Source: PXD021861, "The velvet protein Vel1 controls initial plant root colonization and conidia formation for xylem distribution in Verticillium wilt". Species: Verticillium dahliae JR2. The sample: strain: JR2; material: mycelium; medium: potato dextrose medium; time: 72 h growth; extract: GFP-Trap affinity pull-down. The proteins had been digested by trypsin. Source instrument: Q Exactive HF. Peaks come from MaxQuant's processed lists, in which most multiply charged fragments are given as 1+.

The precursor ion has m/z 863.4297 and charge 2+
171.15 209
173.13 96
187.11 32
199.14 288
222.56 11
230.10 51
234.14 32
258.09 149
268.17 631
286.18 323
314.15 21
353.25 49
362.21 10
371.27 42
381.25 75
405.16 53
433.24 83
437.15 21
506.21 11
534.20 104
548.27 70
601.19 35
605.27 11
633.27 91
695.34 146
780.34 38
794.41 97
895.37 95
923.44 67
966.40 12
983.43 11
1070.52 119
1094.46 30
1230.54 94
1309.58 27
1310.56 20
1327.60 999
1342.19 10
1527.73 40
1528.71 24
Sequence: VVSIPC(+57.02)FEVFDAQSK
P(correct): 99%
Chemical formula: C78H120N18O24S
Theoretical neutral mass: 1724.8444 Da
Precursor mass error: +0.3 ppm
Cleavages seen: 12 of 14
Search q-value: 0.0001
Source protein: Transketolase (BJF96_g2608, A0A2J8FS45)
Location: 585-599
Measured neutral mass: 1724.845 Da
Annotation: a2 (171.15), int VS (187.11), b2 (199.14), int PC(+57.02)-CO (230.10), y2 (234.14), int PC(+57.02) (258.09), b3-H2O (268.17), b3 (286.18), y3 (362.21), b4-H2O (381.25), int PC(+57.02)F (405.16), y4 (433.24), int C(+57.02)FE (437.15), int PC(+57.02)FE (534.20), y5 (548.27), int PC(+57.02)FEV (633.27), y6 (695.34), int PC(+57.02)FEVF (780.34), y7 (794.41), y8 (923.44), y9 (1070.52), y10 (1230.54), y11-H2O (1309.58), y11-NH3 (1310.56), y11 (1327.60), y13 (1527.73)